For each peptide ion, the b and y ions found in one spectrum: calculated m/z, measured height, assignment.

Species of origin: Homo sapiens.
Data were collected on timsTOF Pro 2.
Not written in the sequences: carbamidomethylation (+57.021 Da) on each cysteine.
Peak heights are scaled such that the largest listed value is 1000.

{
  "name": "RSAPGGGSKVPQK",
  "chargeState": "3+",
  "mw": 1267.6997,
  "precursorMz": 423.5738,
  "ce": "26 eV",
  "mz_values": [954.537,897.490,798.422,686.420,670.327,599.388,583.295,561.804,526.273,497.775,471.293,469.252,372.224,315.178,275.171],
  "intensity_values": [362,349,441,368,500,368,303,994,724,1000,467,428,500,447,480],
  "ann": ["y10","b10","b9","y6","b8","y5","b7","b12++","b6","b11++","y4","b5","y3","b3","y2"]
}

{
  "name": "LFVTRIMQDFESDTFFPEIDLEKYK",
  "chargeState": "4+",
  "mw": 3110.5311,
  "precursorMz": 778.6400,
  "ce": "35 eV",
  "mz_values": [1428.741,1281.672,1134.604,1126.026,1104.587,1061.996,1037.551,1004.483,989.560,930.949,915.940,908.509,866.427,861.502,842.406,822.911,795.425,791.882,765.398,734.369,730.461,714.874,690.853,680.398,641.340,617.377,567.806,567.314,552.797,461.276,431.254,360.228,310.176,261.160],
  "intensity_values": [147,147,944,366,414,259,227,291,450,371,299,323,315,331,474,359,167,585,371,410,295,554,386,231,1000,402,856,179,773,147,554,359,390,299],
  "ann": ["y11","y10","y9","y18++","b9","y17++","y8","y16++","b8","y15++","b15++","y7","y14++","b7","b14++","y13++","y6","b13++","y12++","b12++","b6","y11++","b11++","y5","y10++","b5","y9++","y4","b9++","b4","b7++","b3","y2","b2"]
}

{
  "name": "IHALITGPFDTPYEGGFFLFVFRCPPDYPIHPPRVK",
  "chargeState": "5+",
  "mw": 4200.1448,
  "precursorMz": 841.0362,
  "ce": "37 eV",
  "mz_values": [1388.215,1323.694,1266.672,1263.673,1221.674,1193.138,1166.620,1106.647,1065.573,1063.062,989.528,982.483,950.546,943.584,939.993,846.531,835.415,788.409,778.393,733.447,708.393,706.425,649.403,632.340,596.388,583.814,553.827,548.355,533.290,475.777,435.271,367.227,353.716,322.187,298.698,251.150,218.139],
  "intensity_values": [356,429,480,288,497,571,475,463,446,51,554,136,537,254,701,576,390,463,282,503,565,537,622,373,576,514,927,571,769,813,1000,559,678,491,802,548,780],
  "ann": ["y23++","y22++","y20++","b12","y10","y19++","b11","y9","b10","y17++","y16++","b18++","b9","y8","y15++","y7","b16++","y13++","b14++","y6","y12++","b7","b6","b12++","y5","b11++","y9++","b5","b10++","b9++","b4","y6++","b7++","b3","y5++","b2","b4++"]
}

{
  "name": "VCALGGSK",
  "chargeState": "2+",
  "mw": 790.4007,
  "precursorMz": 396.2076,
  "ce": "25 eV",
  "mz_values": [692.340,532.309,461.272,348.188,331.143,234.145],
  "intensity_values": [614,1000,371,195,153,237],
  "ann": ["y7","y6","y5","y4","b3","y2"]
}

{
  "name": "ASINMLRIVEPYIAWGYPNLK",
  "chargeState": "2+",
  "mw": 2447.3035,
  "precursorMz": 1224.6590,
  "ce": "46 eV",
  "mz_values": [1549.805,1321.694,1224.677,1224.641,1127.624,877.457,691.377,471.293],
  "intensity_values": [70,227,820,1000,797,695,617,430],
  "ann": ["y13","y11","b11","y10","b10","y7","y6","y4"]
}

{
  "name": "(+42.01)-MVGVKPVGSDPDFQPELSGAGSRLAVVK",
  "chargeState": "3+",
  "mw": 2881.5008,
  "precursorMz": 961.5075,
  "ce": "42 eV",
  "mz_values": [1368.705,1044.616,963.469,753.433,692.401,330.148,246.181],
  "intensity_values": [565,493,645,747,427,1000,536],
  "ann": ["b27++","y11","b18++","b7","y14++","b3","y2"]
}

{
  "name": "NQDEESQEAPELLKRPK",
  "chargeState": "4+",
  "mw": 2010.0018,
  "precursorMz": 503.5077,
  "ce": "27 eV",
  "mz_values": [1051.662,980.625,883.572,754.530,698.401,654.885,641.446,616.221,590.856,528.362,526.335,490.816,487.178,377.769,358.136,243.109],
  "intensity_values": [449,524,150,1000,973,769,701,544,551,775,986,932,177,946,857,877],
  "ann": ["y9","y8","y7","y6","y12++","y11++","y5","b5","y10++","y4","y9++","y8++","b4","y6++","b3","b2"]
}